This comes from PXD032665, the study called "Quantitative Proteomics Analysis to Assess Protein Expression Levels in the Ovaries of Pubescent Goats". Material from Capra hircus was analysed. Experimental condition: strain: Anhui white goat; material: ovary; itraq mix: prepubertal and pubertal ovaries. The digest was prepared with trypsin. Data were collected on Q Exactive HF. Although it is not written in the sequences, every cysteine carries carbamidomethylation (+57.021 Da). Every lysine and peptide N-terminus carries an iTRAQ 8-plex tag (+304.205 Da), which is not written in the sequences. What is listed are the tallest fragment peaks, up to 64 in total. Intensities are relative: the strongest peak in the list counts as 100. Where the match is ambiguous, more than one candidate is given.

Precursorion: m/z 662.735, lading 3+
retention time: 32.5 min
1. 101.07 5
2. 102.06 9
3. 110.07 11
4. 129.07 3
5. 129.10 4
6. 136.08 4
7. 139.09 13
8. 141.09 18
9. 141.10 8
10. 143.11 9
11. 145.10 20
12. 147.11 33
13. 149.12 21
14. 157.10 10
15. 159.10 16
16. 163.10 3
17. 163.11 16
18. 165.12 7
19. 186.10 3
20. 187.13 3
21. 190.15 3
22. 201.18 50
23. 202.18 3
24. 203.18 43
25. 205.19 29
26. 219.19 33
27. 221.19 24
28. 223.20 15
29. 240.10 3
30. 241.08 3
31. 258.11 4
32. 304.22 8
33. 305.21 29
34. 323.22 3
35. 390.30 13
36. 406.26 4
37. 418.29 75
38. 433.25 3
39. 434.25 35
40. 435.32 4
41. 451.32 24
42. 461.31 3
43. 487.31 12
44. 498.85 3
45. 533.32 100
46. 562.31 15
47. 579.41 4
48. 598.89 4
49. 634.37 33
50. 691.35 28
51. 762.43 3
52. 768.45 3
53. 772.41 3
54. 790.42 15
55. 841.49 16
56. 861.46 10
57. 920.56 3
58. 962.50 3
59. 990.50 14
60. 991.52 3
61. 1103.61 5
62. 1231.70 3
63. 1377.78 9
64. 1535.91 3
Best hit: EQEVAELKK 0.99
PTMs: only the fixed ones | Elemental formula: C67[13C]21H152N21[15N]3O26 | Calculated monoisotopic mass: 1985.1925 Da | Cleavages seen: 7 of 8 | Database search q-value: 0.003 | Measured neutral mass: 1985.183 Da | Residues whose order the peaks leave open: L7-K8
Matched peaks: 101.07 [imm(Q)] | 102.06 [imm(E)] | 305.21 [tag ion] | 406.26 [a1] | 434.25 [b1] | 451.32 [y1] | 498.85 [y3²⁺] | 562.31 [b2] | 598.89 [y5²⁺] | 691.35 [b3] | 768.45 [b8²⁺] | 772.41 [b4-H2O] | 790.42 [b4] | 861.46 [b5] | 962.50 [a6] | 990.50 [b6]